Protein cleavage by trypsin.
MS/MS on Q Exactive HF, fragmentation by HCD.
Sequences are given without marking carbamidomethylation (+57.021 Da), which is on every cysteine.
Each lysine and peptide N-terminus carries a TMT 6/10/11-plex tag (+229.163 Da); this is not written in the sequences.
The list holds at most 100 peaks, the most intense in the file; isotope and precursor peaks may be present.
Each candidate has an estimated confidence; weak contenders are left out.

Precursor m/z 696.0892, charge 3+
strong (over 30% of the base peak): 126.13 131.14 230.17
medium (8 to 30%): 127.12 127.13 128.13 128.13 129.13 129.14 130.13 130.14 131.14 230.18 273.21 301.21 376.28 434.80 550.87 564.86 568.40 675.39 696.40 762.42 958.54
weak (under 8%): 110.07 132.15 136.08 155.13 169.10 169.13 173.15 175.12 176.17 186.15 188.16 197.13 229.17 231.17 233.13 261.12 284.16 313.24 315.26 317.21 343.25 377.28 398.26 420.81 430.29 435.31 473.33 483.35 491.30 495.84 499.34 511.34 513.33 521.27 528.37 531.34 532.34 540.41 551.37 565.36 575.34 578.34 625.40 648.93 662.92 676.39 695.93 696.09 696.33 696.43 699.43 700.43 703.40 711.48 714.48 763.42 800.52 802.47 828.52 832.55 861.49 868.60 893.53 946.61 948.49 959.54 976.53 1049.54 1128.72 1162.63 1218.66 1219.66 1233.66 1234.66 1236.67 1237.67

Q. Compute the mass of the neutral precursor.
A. With 1.00728 as the proton mass, (m/z − 1.00728) × 3 = 2085.246 Da.

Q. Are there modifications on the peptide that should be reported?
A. Modifications to report: none.

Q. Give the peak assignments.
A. [(126.13, "reporter ion"), (131.14, "reporter ion"), (230.17, "intact tag"), (376.28, "y1+"), (301.21, "b1+"), (127.13, "reporter ion"), (675.39, "y4+"), (129.13, "reporter ion"), (130.13, "reporter ion"), (127.12, "reporter ion"), (434.80, "b4++"), (130.14, "reporter ion"), (958.54, "y7+"), (131.14, "reporter ion"), (129.14, "reporter ion"), (762.42, "y5+"), (128.13, "reporter ion"), (273.21, "a1+"), (128.13, "reporter ion"), (564.86, "b6++"), (568.40, "int(PLK)"), (1218.66, "y9+"), (868.60, "b4+"), (578.34, "y3+"), (132.15, "reporter ion 13C"), (511.34, "b3+"), (565.36, "b6++ 13C"), (696.09, "precursor+++"), (676.39, "y4+ 13C"), (959.54, "y7+ 13C"), (231.17, "intact tag 13C"), (828.52, "int(PLKPY)"), (1219.66, "y9+ 13C"), (893.53, "y12++"), (696.43, "precursor+++ 13C"), (491.30, "y2+"), (435.31, "b4++ 13C"), (763.42, "y5+ 13C"), (284.16, "int(PVS)"), (662.92, "b8++"), (861.49, "y6+"), (483.35, "a3+"), (398.26, "b2+"), (377.28, "y1+ 13C"), (1128.72, "b6+"), (136.08, "immonium Y")]

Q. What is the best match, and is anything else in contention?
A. APLKPYPVSPSDK (0.99)

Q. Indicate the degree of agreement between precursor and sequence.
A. m/z calculated: 696.0887. Resulting error: +0.7 ppm.

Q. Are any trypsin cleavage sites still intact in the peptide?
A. No site was missed.